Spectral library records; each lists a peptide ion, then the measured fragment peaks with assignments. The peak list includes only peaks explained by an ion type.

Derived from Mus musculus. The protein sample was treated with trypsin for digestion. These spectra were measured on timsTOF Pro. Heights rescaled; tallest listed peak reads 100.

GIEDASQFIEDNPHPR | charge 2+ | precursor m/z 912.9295
272.171 ... 2% y2
458.224 ... 1% a5
486.218 ... 2% b5
506.276 ... 1% y4
620.326 ... 4% y5
705.839 ... 2% y12++
735.357 ... 2% y6
818.868 ... 1% y14-H2O++
827.878 ... 9% y14++
847.361 ... 1% y7-NH3
848.378 ... 2% b8
864.398 ... 8% y7
903.927 ... 2% precursor-H2O++
961.460 ... 1% b9
977.477 ... 4% y8
1124.548 ... 3% y9
1125.544 ... 4% y9 13C
1205.526 ... 2% b11
1252.596 ... 3% y10
1525.702 ... 5% y13
1824.848 ... 100% precursor
Confidence: high, 99%

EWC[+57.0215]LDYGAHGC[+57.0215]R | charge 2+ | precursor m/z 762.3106
288.133 ... 11% a2
298.114 ... 8% b2-H2O
389.147 ... 18% int C[+57.0215]LD
458.144 ... 9% b3-H2O
524.730 ... 8% y9++
529.234 ... 18% y4
595.752 ... 9% y10-H2O++
600.256 ... 35% y5
657.291 ... 52% y6
686.259 ... 8% b5-H2O
704.259 ... 10% b5
753.302 ... 82% precursor-H2O++
803.321 ... 10% y7-NH3
820.347 ... 69% y7
918.357 ... 12% y8-NH3
935.375 ... 100% y8
1048.462 ... 74% y9
1208.496 ... 52% y10
Confidence: high, 99%

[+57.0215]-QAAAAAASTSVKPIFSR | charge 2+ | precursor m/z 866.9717
257.125 ... 2% b2
311.135 ... 7% b3-NH3
399.195 ... 2% b4
470.232 ... 9% b5
523.258 ... 3% b6-H2O
524.250 ... 3% b6-NH3
541.282 ... 3% b6
594.299 ... 3% b7-H2O
595.288 ... 4% b7-NH3
619.352 ... 5% y5
730.428 ... 2% y6-NH3
747.449 ... 2% y6
774.428 ... 2% y16++
857.966 ... 4% precursor-H2O++
1034.588 ... 6% y9
1121.638 ... 12% y10
1192.673 ... 7% y11
1263.709 ... 5% y12
1334.731 ... 3% y13
1732.932 ... 100% precursor
Confidence: fairly high, 85%

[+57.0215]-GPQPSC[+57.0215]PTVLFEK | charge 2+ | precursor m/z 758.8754
276.156 ... 3% y2
312.165 ... 8% a3
340.157 ... 5% b3
423.224 ... 13% y3
536.305 ... 10% y4
635.375 ... 11% y5
684.277 ... 4% b6
701.859 ... 5% y12++
749.864 ... 4% precursor-H2O++
750.358 ... 4% precursor-NH3++
833.470 ... 18% y7
981.445 ... 3% b9
993.521 ... 6% y8
1080.540 ... 3% y9
1177.591 ... 57% y10
1516.745 ... 100% precursor
Confidence: fairly high, 85%